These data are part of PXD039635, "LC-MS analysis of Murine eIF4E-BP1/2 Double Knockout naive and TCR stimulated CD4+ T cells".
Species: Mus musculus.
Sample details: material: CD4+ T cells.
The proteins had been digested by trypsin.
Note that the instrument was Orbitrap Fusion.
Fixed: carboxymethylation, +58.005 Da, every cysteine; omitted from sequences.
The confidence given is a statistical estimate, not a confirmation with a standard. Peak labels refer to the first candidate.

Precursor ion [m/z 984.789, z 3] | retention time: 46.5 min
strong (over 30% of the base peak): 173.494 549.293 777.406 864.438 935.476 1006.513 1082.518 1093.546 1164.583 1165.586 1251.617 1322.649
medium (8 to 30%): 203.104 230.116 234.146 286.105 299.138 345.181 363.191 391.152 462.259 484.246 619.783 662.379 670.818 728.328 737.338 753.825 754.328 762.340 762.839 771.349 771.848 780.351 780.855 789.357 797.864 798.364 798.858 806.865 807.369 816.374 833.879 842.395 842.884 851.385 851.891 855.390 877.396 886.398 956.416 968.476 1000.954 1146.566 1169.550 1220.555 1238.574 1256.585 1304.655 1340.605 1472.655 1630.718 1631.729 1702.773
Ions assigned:
1093.55	y11
935.48	y9
864.44	y8
1006.51	y10
1251.62	y13
549.29	y5
1165.59	y12 M+1
1164.58	y12
777.41	y7
1082.52	b10
1322.65	y14
363.19	y3
771.85	b15-H2O++ M+1
234.15	y2
771.35	b15-H2O++
968.48	b9
1169.55	b11
662.38	y6
780.86	b15++ M+1
345.18	y3-H2O
807.37	b16-H2O++ M+1
851.89	b17++ M+1
806.87	b16-H2O++
886.40	b18-NH3++
780.35	b15++
462.26	y4
1472.66	b14
851.39	b17++
1256.59	b12
1631.73	b16 M+1
855.39	b8
728.33	b14-NH3++
1238.57	b12-H2O
391.15	int. SSTD
1630.72	b16
484.25	b5-H2O
203.10	b2
230.12	int. SAA
1340.61	b13-NH3
1146.57	y12-H2O
1000.95	b21-NH3++
Interpretation: TTVEATHDLNSSTDSAASASAASDISVESK (99%)
Modified residues: none
Molecular formula: C118H194N34O54
Intensity explained: 78%
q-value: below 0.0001